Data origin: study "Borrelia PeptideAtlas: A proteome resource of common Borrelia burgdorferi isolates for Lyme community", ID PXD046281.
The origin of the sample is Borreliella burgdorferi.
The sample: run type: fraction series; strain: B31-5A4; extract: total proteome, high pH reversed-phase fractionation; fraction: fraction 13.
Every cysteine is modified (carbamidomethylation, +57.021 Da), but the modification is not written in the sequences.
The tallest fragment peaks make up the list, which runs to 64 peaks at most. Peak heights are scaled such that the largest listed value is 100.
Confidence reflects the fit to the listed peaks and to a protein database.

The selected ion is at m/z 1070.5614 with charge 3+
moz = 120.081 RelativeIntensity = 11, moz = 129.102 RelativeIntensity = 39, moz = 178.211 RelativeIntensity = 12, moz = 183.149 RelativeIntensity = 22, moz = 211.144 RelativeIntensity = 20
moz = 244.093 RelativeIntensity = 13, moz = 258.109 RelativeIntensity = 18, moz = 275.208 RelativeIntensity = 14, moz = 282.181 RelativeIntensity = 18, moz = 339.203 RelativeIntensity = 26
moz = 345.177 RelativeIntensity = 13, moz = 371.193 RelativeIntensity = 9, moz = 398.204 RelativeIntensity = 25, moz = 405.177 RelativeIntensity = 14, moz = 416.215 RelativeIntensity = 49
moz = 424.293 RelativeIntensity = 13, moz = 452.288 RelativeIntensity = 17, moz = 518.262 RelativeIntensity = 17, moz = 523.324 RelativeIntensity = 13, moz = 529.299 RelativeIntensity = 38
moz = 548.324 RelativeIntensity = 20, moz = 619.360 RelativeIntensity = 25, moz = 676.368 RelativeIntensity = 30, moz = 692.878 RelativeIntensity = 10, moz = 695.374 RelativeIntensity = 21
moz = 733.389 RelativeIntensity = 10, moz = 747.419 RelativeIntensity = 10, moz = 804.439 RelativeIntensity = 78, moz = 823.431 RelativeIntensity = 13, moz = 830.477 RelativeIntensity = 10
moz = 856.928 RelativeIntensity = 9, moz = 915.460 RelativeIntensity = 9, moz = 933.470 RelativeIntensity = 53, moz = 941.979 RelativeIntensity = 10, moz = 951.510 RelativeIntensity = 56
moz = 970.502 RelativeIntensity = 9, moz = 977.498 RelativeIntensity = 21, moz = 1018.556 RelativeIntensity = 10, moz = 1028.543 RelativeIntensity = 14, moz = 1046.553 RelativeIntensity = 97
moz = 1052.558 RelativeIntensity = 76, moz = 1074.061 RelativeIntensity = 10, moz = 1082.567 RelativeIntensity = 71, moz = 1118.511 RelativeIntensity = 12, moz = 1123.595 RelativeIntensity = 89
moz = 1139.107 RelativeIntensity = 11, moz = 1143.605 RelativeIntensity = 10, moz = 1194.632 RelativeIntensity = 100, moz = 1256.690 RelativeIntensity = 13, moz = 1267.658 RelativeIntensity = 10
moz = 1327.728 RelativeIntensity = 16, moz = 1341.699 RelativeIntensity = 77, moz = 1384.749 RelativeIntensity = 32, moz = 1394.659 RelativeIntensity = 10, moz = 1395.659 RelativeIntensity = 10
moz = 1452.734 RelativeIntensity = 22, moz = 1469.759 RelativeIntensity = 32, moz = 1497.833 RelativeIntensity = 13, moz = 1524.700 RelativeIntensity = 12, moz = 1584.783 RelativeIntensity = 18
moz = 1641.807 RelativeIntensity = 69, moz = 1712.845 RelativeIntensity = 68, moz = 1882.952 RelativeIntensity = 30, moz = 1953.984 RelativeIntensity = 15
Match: TDKALFGAEIPIAGIAGDQFAATFGQACLKK - 99%
PTMs: only the fixed ones; Molecular formula: C145H229N37O43S; Mass error: +1.0 ppm; Precursor neutral mass: 3208.662 Da
Annotation:
* 1194.632 = y11
* 1046.553 = b10
* 1123.595 = y10
* 1341.699 = y12
* 1052.558 = y9
* 1082.567 = y21++
* 1641.807 = y15
* 1712.845 = y16
* 951.510 = y8
* 933.470 = b9
* 416.215 = b4
* 129.102 = y1-H2O
* 529.299 = b5
* 1384.749 = b14
* 1469.759 = y13
* 1882.952 = y18
* 676.368 = b6
* 339.203 = int. PIAG
* 619.360 = y5
* 398.204 = b4-H2O
* 183.149 = int. IP-CO
* 1452.734 = y13-NH3
* 977.498 = y19++
* 548.324 = y4
* 211.144 = int. IP
* 282.181 = int. PIA
* 258.109 = int. GAE
* 1584.783 = y14
* 452.288 = int. PIAGI
* 1327.728 = b13
* 1953.984 = y19
* 1028.543 = b10-H2O
* 275.208 = y2
* 405.177 = int. FGAE
* 1497.833 = b15
* 345.177 = b3
* 244.093 = int. DQ
* 523.324 = int. PIAGIA
* 1256.690 = b12
* 120.081 = F immonium
* 1139.107 = y22++
* 747.419 = y6
* 941.979 = y18++
* 1074.061 = y21-NH3++
* 733.389 = b7
* 1143.605 = b11
* 1267.658 = y25++
* 692.878 = b14++
* 1018.556 = a10
* 371.193 = int. GAEI
* 915.460 = b9-H2O
* 856.928 = y16++